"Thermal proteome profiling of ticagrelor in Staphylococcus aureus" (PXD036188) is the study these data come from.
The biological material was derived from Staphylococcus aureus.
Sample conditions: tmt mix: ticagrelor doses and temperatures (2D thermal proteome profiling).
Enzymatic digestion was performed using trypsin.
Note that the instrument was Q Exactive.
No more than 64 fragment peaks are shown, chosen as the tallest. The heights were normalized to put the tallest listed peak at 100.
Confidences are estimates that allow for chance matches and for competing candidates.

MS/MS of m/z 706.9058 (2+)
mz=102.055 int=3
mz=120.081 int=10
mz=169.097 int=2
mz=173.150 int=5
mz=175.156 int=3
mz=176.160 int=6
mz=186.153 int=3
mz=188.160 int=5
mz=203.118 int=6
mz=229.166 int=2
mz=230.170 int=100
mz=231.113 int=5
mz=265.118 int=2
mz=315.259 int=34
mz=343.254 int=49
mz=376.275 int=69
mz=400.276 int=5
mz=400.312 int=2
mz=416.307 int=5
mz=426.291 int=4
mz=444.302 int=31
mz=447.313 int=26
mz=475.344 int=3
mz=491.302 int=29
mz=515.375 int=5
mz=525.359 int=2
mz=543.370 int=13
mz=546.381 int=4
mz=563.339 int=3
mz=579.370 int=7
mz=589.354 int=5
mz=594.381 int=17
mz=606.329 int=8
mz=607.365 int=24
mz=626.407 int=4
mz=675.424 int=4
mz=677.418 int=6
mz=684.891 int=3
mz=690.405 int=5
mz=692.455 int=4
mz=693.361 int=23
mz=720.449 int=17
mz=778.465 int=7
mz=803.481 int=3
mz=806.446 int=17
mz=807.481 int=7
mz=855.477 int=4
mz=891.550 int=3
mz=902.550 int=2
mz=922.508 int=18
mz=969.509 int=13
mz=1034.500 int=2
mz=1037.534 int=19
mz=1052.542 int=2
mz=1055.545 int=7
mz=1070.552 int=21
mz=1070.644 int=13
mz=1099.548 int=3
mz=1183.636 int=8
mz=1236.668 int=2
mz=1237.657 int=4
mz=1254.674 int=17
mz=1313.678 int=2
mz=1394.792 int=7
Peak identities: 376.275 -> y1; 491.302 -> y2; 606.329 -> y3; 693.361 -> y4; 806.446 -> y5; 969.509 -> y6; 1070.552 -> y7; 343.254 -> b1; 444.302 -> b2; 607.365 -> b3; 720.449 -> b4; 807.481 -> b5; 922.508 -> b6; 1037.534 -> b7; 1052.542 -> y7-H2O; 426.291 -> b2-H2O; 589.354 -> b3-H2O; 315.259 -> a1; 416.307 -> a2; 579.370 -> a3; 692.455 -> a4; 265.118 -> int(TY); 230.170 -> cleaved tag
Best hit: [TMT6plex]-LTYLSDDK[TMT6plex]
Match confidence: high, 99%
Modifications: a TMT 6/10/11-plex tag on the N-terminus and a TMT 6/10/11-plex tag on K8
Formula: C58[13C]8H107N11[15N]2O20
Explained intensity: 68%
Cleavages seen: 7 of 7
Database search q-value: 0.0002
Protein: Endoribonuclease MazF (mazF, Q7A2N3)
Location: 91-98